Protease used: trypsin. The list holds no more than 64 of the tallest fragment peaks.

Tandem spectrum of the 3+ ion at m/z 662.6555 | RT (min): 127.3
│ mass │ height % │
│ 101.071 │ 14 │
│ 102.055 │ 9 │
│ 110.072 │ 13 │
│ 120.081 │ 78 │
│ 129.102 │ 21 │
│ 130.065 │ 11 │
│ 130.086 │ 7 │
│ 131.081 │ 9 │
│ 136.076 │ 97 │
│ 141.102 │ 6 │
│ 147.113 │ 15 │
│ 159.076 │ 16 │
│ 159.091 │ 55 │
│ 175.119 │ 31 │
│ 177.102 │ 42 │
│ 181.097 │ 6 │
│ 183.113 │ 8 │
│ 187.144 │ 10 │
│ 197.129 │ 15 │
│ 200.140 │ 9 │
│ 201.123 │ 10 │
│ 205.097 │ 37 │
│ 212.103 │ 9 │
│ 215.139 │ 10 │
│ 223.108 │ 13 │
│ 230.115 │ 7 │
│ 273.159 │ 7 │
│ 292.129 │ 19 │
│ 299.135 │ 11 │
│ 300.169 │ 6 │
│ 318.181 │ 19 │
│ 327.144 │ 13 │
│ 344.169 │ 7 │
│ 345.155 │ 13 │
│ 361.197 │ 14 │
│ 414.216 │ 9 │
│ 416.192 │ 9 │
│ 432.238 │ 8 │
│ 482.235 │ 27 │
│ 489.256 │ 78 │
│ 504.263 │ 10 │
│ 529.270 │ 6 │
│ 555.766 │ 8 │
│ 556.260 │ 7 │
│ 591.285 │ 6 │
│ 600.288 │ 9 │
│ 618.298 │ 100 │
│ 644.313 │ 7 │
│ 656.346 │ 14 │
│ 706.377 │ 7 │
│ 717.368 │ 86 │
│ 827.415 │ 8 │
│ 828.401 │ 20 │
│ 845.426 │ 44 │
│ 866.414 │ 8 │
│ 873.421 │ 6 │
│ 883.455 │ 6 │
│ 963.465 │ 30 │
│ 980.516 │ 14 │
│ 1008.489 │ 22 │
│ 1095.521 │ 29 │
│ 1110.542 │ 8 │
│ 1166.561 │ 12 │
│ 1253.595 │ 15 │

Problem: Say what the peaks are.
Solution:
y1 +R	175.119
y2 +W	361.197
y3 +A	432.238
y4 +G	489.256
y5 +E	618.298
y6 +V	717.368
y7 +Q	845.426
y8 +Y	1008.489
y9 +S	1095.521
y10 +A	1166.561
y11 +S	1253.595
b2 +GF	205.097
b3 +I	318.181
b4 +W	504.263
y2-NH3	344.169
y5-H2O	600.288
y7-H2O	827.415
y7-NH3	828.401
y7-H2O++	414.216
b3-H2O	300.169
b6-H2O	644.313
b9-H2O	873.421
a2	177.102
internal SA-CO	131.081
internal SA	159.076
internal SAA-H2O	212.103
internal SAA	230.115
internal YQ	292.129
internal WSA-H2O	327.144
internal WSA	345.155
internal WSAA	416.192
Imm-Q	101.071
Imm-E	102.055
Imm-F	120.081
Imm-Y	136.076
Imm-W	159.091

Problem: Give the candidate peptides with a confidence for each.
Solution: GFIWSAASASYQVEGAWR - 99%

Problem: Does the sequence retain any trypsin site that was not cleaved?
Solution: There are none.

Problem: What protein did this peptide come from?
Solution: Lactase/phlorizin hydrolase (Lct, F8VPT3), residues 1384 to 1401.

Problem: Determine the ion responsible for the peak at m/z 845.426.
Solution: The peak at m/z 845.426 is the ion y7, which here means the last 7 residues (QVEGAWR), charge 1+.